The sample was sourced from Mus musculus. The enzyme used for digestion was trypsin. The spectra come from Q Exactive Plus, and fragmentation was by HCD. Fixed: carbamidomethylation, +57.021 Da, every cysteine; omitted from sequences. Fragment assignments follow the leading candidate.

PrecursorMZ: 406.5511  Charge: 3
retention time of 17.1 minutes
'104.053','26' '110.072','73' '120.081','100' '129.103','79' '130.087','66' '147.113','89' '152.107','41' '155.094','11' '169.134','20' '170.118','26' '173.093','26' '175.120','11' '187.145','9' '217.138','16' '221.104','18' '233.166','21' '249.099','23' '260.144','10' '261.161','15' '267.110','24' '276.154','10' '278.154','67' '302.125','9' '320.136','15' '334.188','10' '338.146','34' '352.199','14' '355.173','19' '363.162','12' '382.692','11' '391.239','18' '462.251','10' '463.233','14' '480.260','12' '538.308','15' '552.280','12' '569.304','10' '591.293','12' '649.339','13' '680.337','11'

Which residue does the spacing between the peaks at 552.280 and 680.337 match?
A residue mass of 128.059, that of glutamine (Q), matches the observed gap of 128.057.

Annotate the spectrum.
y1 at 147.113, y2 at 278.154, y3 at 391.239, y4 at 538.308, b3 at 338.146, b4 at 552.280, b5 at 680.337, y1-H2O at 129.103, y1-NH3 at 130.087, y2-H2O at 260.144, y5-NH3 at 649.339, b3-H2O at 320.136, a2 at 173.093, int FL-CO at 233.166, int EH-H2O at 249.099, int FL at 261.161, int EH at 267.110, int HK(hib) at 352.199, int HK(hib)Q at 480.260, imm M at 104.053, imm H at 110.072, imm F at 120.081

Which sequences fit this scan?
AEHK(hib)QFLMK (good)

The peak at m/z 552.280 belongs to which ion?
The annotation at m/z 552.280 is b4, which stands for the first 4 residues (AEHK), charge 1+.

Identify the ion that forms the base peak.
That's imm F at m/z 120.081, in other words the immonium ion of phenylalanine.

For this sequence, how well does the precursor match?
A theoretical m/z of 406.5498 puts the error at +3.3 ppm.

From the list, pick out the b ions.
b3, b4 and b5.